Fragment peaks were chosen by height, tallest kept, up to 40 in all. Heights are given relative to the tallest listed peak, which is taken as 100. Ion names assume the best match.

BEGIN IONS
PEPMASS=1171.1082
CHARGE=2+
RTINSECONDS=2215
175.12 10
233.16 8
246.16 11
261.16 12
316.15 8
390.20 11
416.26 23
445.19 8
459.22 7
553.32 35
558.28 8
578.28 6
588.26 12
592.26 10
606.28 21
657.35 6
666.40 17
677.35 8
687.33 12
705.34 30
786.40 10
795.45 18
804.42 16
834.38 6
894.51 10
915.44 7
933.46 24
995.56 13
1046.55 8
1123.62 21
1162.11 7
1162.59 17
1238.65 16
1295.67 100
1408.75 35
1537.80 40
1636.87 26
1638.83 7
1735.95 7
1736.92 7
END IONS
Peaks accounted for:
y12 1295.67
y14 1537.80
y5 553.32
y13 1408.75
b6 705.34
y15 1636.87
b8 933.46
y4 416.26
b5 606.28
y10 1123.62
y7 795.45
y6 666.40
parent-NH3++ 1162.59
y11 1238.65
b7 804.42
y9 995.56
b2 261.16
b5-H2O 588.26
b6-H2O 687.33
b3 390.20
y2 246.16
y1 175.12
b7-H2O 786.40
y8 894.51
internal SEV 316.15
a6 677.35
a2 233.16
b9 1046.55
internal ESEV 445.19
parent-H2O++ 1162.11
b4-H2O 459.22
y16 1735.95
b8-H2O 915.44
a5 578.28
Call: LFESEVVEIGDQTVEIHGIAR (high)
PTMs: none | Calculated mass: 2340.1961 Da | Matched intensity: 93% | Bonds covered: 17 of 20 | Source protein: Transcription termination/antitermination protein NusA (nusA, B2UQQ4) | Location: 212-232 | Precursor neutral mass: 2340.202 Da

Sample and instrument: Sample: Akkermansia muciniphila ATCC BAA-835. Sample conditions: strain: MucT (ATCC BAA-835); material: cells; medium: basal medium; treatment: vehicle control; time: 21 h. The peptides come from proteins digested with trypsin. Fragmentation was carried out by HCD, with Orbitrap Exploris 480 as the instrument.